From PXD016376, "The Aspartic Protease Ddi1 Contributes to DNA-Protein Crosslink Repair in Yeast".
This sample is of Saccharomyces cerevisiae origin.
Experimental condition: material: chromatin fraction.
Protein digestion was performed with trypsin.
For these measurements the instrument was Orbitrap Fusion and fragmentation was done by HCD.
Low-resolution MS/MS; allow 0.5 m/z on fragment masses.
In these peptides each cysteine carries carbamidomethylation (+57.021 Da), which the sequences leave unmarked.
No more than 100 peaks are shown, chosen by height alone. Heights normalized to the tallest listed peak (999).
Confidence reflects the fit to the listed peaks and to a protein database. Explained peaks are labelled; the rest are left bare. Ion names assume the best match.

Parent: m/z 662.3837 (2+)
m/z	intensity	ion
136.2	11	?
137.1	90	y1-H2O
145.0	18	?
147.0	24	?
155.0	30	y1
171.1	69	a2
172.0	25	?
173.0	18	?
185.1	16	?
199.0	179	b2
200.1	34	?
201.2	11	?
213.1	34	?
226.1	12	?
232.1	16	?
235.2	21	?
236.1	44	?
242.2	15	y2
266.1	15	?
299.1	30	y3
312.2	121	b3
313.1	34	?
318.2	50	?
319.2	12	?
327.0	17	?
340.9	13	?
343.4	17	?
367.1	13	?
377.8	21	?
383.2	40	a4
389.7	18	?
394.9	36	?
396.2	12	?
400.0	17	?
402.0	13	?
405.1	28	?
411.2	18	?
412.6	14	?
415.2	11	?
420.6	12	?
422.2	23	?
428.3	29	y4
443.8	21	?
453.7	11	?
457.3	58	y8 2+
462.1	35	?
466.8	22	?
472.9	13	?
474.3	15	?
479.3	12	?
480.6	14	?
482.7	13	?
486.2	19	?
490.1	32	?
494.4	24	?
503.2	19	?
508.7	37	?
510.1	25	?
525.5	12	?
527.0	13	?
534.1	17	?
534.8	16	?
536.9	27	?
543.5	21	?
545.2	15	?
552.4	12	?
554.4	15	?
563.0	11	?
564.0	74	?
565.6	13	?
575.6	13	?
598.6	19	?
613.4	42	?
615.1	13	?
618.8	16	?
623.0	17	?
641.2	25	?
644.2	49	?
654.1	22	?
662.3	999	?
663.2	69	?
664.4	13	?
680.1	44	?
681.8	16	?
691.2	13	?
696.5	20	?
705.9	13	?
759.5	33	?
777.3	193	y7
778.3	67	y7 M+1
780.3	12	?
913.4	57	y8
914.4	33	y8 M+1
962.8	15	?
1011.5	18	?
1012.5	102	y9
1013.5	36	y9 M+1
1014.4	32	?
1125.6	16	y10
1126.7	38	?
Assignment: VVIVK(+8)PHDEGSK(+8) (prob. 99%)
Modifications: a heavy SILAC label on K5 and a heavy SILAC label on K12; Elemental formula: C46[13C]12H98N12[15N]4O18; Precursor mass error: -0.0 ppm; Matched intensity: 29%; Measured neutral mass: 1322.753 Da